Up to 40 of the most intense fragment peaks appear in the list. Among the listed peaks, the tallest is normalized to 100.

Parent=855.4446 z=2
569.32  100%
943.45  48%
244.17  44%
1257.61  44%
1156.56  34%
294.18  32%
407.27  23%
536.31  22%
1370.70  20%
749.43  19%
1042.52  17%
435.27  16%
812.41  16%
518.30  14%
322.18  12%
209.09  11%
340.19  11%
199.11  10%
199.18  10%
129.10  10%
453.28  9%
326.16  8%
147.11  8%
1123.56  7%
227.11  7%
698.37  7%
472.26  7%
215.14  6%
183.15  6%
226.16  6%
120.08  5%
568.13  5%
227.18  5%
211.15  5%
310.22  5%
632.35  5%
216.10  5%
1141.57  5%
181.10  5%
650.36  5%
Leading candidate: EPILTNVMNEPPMPK 99%
Calculated mass: 1708.8528 Da
Share of listed intensity explained: 85%
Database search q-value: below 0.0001
Neutral mass: 1708.875 Da
Explained peaks: [(129.10, "y1-H2O"), (147.11, "y1"), (183.15, "internal PI-CO"), (199.11, "a2"), (199.18, "internal IL-CO"), (209.09, "b2-H2O"), (211.15, "internal PI"), (215.14, "internal LT"), (216.10, "internal TN"), (226.16, "y2-H2O"), (227.11, "b2"), (227.18, "internal IL"), (244.17, "y2"), (322.18, "b3-H2O"), (326.16, "internal PPM"), (340.19, "b3"), (435.27, "b4-H2O"), (453.28, "b4"), (472.26, "y4"), (536.31, "b5-H2O"), (569.32, "y5"), (650.36, "b6-H2O"), (698.37, "y6"), (749.43, "b7-H2O"), (812.41, "y7"), (943.45, "y8"), (1042.52, "y9"), (1123.56, "b10-H2O"), (1141.57, "b10"), (1156.56, "y10"), (1257.61, "y11"), (1370.70, "y12")]

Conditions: Conditions of this sample: material: bacterial cells; medium: meat simulation medium; time: exponential growth phase. The protease here was trypsin. Spectra were acquired by HCD fragmentation; the instrument was Q Exactive HF-X.